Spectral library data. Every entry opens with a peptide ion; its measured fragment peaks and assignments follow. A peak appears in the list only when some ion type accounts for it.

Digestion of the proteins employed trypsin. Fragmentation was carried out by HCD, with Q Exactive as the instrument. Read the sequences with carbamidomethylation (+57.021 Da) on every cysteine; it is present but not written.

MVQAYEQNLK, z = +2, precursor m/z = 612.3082
1) 129.102 | 757 <y1-H2O>
2) 130.086 | 362 <y1-NH3>
3) 136.076 | 555 <Y immonium>
4) 147.113 | 418 <y1>
5) 203.121 | 999 <a2>
6) 231.117 | 127 <b2>
7) 260.197 | 99 <y2>
8) 299.171 | 77 <int. VQA>
9) 359.174 | 160 <b3>
10) 374.240 | 101 <y3>
11) 430.213 | 64 <b4>
12) 484.288 | 73 <y4-H2O>
13) 485.273 | 97 <y4-NH3>
14) 502.300 | 74 <y4>
15) 631.344 | 159 <y5>
16) 794.404 | 226 <y6>
17) 865.440 | 285 <y7>
18) 975.489 | 96 <y8-H2O>
19) 976.476 | 236 <y8-NH3>
20) 993.506 | 150 <y8>
Match probability: 99%

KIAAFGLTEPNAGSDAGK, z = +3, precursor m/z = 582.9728
1) 120.081 | 241 <F immonium>
2) 129.102 | 999 <y1-H2O>
3) 130.086 | 239 <y1-NH3>
4) 143.118 | 134 <int. GL-CO>
5) 147.113 | 324 <y1>
6) 159.077 | 84 <int. DA-CO>
7) 171.113 | 98 <int. GL>
8) 184.109 | 76 <int. PN-CO>
9) 185.129 | 86 <int. IA>
10) 186.124 | 110 <y2-H2O>
11) 187.072 | 128 <int. DA>
12) 187.087 | 74 <y4-NH3²⁺>
13) 187.108 | 182 <y2-NH3>
14) 197.128 | 78 <int. LT-H2O>
15) 204.135 | 168 <y2>
16) 212.103 | 193 <int. PN>
17) 215.140 | 79 <int. LT>
18) 258.146 | 309 <y3-NH3>
19) 275.172 | 300 <y3>
20) 347.171 | 71 <int. AAFG>
21) 390.199 | 96 <y4>
22) 400.183 | 82 <y9-NH3²⁺>
23) 408.698 | 151 <y9²⁺>
24) 477.233 | 81 <y5>
25) 534.253 | 284 <y6>
26) 588.354 | 192 <b6>
27) 605.288 | 298 <y7>
28) 701.436 | 159 <b7>
29) 702.305 | 105 <y8-NH3>
30) 719.332 | 214 <y8>
31) 784.470 | 124 <b8-H2O>
32) 816.384 | 483 <y9>
33) 931.520 | 115 <b9>
Match probability: 99%

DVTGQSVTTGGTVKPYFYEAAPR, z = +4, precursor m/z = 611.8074
1) 120.081 | 357 <F immonium>
2) 136.076 | 516 <Y immonium>
3) 175.119 | 188 <y1>
4) 187.108 | 999 <a2>
5) 215.103 | 199 <b2>
6) 255.145 | 112 <y2-NH3>
7) 272.169 | 120 <y2>
8) 287.135 | 178 <int. TGQ>
9) 316.150 | 73 <b3>
10) 343.208 | 115 <y3>
11) 414.246 | 408 <y4>
12) 543.289 | 235 <y5>
13) 706.355 | 150 <y6>
14) 853.420 | 154 <y7>
15) 1113.530 | 595 <y9>
16) 1241.629 | 68 <y10>
17) 1242.633 | 84 <y10 isotope>
Match probability: 99%